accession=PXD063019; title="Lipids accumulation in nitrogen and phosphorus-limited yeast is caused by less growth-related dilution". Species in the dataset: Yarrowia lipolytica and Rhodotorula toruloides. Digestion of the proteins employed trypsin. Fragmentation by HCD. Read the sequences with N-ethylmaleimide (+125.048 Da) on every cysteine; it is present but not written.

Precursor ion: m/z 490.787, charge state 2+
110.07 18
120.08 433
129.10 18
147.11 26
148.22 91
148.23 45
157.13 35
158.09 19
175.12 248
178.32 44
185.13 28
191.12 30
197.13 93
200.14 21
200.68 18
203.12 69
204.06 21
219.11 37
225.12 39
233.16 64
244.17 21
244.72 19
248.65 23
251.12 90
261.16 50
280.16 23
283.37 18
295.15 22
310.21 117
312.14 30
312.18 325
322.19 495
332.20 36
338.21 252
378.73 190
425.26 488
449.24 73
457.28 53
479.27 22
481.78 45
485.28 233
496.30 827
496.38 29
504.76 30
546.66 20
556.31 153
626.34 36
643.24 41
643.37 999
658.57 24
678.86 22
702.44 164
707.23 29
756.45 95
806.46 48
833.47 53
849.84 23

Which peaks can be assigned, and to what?
| m/z | ion |
|---|---|
| 175.12 | y1 +R |
| 312.18 | y2 +H |
| 425.26 | y3 +L |
| 496.30 | y4 +A |
| 248.65 | y4++ |
| 643.37 | y5 +F |
| 322.19 | y5++ |
| 756.45 | y6 +I |
| 378.73 | y6++ |
| 225.12 | b2 +[Gln->pyro-Glu]-QL |
| 338.21 | b3 +I |
| 485.28 | b4 +F |
| 556.31 | b5 +A |
| 806.46 | b7 +LH |
| 158.09 | y1-NH3 |
| 295.15 | y2-NH3 |
| 479.27 | y4-NH3 |
| 626.34 | y5-NH3 |
| 197.13 | a2 |
| 310.21 | a3 |
| 457.28 | a4 |
| 481.78 | prec-H2O++ |
| 157.13 | internal AL-CO |
| 185.13 | internal AL |
| 191.12 | internal FA-CO |
| 219.11 | internal FA |
| 233.16 | internal IF-CO |
| 261.16 | internal IF |
| 332.20 | internal IFA |
| 110.07 | Imm-H |
| 120.08 | Imm-F |

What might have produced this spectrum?
* [Gln->pyro-Glu]-QLIFALHR	0.99

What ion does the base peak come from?
That peak, m/z 643.37, is y5: the last 5 residues (FALHR), charge 1+.